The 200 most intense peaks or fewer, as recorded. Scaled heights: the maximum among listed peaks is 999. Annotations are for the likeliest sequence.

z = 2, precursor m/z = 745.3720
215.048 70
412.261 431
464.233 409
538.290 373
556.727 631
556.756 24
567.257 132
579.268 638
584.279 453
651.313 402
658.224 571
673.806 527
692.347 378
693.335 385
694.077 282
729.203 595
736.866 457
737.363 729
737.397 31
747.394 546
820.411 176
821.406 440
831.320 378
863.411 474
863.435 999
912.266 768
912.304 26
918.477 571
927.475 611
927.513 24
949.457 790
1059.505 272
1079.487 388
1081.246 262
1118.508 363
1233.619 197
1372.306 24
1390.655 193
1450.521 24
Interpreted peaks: 949.457 is y8; 737.363 is prec-NH3 2+ isotope; 579.268 is y5; 736.866 is prec-NH3 2+; 412.261 is b4; 464.233 is y4; 651.313 is y11-H2O 2+; 692.347 is y6; 1390.655 is y12; 820.411 is y7
First choice: VAQLEEQLDSETK
Probability: 0.99
Mods: none
Formula: C62H104N16O26
Calculated mass: 1488.7308 Da
Share of listed intensity explained: 31%
Backbone bonds with an ion: 7 of 12
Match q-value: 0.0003
Precursor neutral mass: 1488.729 Da

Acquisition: Digested with trypsin.